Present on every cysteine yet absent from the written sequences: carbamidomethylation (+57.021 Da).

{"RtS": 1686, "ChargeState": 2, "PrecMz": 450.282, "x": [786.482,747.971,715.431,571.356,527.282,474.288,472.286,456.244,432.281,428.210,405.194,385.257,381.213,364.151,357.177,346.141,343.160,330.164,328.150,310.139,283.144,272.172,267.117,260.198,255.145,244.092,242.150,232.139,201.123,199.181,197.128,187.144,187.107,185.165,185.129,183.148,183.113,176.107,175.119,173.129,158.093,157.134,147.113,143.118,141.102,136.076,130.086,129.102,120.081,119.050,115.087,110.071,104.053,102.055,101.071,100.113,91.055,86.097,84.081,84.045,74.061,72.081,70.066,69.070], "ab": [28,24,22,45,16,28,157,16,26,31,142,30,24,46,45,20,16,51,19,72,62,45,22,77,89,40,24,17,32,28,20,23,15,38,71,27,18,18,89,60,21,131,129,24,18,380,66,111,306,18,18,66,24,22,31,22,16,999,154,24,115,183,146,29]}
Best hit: IALQDVIK
How sure: 95%
PTMs: none; Molecular formula: C41H74N10O12; Intensity explained: 45%; Backbone bonds with an ion: 5 of 7; Protein's organism: Plasmodium falciparum; Residues whose order the peaks leave open: L3-Q4, D5-V6
Assigned peaks: 72.081 is V immonium, 84.045 is Q-NH3 immonium, 84.081 is K-NH3 immonium, 86.097 is L/I immonium, 101.071 is Q immonium, 129.102 is y1-H2O, 130.086 is y1-NH3, 147.113 is y1, 157.134 is a2, 185.129 is b2, 260.198 is y2, 343.160 is QDV internal, 357.177 is LQD internal, 456.244 is LQDV internal, 474.288 is y4, 715.431 is y6, 786.482 is y7

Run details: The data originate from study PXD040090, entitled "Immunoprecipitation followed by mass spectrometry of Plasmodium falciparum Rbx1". Origin (species): Plasmodium falciparum 3D7. Conditions of this sample: genotype: episomal PfRbx1-myc expression; treatment: Myc-Trap immunoprecipitation; extract: anti-Myc immunoprecipitate eluate. Peptides were produced with trypsin as the protease. Peptides were fragmented with HCD and the spectra were recorded on Q Exactive HF.